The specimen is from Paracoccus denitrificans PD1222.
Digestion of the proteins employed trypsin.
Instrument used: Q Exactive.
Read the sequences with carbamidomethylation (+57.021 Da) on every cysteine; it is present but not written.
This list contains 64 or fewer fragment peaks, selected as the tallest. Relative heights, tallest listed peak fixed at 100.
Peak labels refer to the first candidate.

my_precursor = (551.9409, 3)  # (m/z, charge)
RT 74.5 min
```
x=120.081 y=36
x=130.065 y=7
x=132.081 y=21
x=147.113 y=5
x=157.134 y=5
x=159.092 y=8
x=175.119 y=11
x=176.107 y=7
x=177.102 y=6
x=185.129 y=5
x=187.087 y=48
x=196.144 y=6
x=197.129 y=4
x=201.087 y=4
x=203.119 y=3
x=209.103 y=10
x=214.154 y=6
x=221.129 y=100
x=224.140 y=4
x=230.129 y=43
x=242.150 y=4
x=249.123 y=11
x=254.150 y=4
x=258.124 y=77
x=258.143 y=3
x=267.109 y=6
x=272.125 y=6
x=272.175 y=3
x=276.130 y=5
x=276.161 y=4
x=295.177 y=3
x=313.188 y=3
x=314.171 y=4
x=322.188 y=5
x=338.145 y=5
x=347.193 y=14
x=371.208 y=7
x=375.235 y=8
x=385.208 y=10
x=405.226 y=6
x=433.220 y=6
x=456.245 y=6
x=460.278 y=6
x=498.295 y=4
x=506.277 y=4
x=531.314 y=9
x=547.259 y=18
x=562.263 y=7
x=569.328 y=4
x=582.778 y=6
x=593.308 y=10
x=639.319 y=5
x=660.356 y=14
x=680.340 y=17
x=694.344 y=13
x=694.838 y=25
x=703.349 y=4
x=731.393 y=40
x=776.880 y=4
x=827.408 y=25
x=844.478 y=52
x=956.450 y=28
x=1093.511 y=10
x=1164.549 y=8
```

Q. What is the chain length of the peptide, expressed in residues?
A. Number of residues: 14.

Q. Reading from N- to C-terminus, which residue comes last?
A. Residue: arginine (R).

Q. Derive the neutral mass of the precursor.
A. 1652.801 Da, obtained as 3 × (m/z − 1.00728).

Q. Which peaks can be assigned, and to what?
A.
a2: 221.129
immonium F: 120.081
y8: 956.450
b7: 827.408
y12-17(2+): 694.838
y9(2+): 547.259
y6: 680.340
y12-18(2+): 694.344
y1: 175.119
b2: 249.123
y9: 1093.511
y5: 593.308
internal-AH: 209.103
y10: 1164.549
y3: 375.235
y10(2+): 582.778
internal-HE: 267.109
internal-QL-28: 214.154
y11(2+): 639.319
internal-LA: 185.129
internal-LAH: 322.188
internal-LA-28: 157.134
internal-AHE: 338.145
y4: 506.277
internal-QL: 242.150
y13(2+): 776.880
y12(2+): 703.349
internal-QLA: 313.188

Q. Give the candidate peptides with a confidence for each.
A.
- TFQLAHEFSSMTVR | 99%